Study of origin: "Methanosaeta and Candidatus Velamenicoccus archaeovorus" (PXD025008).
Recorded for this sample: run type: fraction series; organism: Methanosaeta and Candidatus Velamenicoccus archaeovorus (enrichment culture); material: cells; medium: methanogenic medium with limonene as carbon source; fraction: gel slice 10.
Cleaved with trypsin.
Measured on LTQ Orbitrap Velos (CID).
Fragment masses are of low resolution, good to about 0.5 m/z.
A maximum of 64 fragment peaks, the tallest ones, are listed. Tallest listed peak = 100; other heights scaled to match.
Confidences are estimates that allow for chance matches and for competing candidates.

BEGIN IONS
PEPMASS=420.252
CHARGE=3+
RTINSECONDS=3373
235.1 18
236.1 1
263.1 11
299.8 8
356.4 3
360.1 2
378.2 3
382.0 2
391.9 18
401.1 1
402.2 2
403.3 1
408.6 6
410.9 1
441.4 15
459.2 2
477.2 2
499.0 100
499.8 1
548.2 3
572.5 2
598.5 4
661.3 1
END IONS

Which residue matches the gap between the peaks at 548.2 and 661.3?
gap=113.1; residue=leucine or isoleucine (L/I); residue mass=113.1

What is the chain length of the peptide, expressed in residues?
11 residues in total.

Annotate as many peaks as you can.
598.5	y5
299.8	y5++
356.4	y6++
391.9	y7++
441.4	y8++
499.0	y9++
263.1	b2
378.2	b3
477.2	b4
548.2	b5
661.3	b6
235.1	a2

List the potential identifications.
DFDVAIPIIKK
Reliability: confident
Also possible: nothing close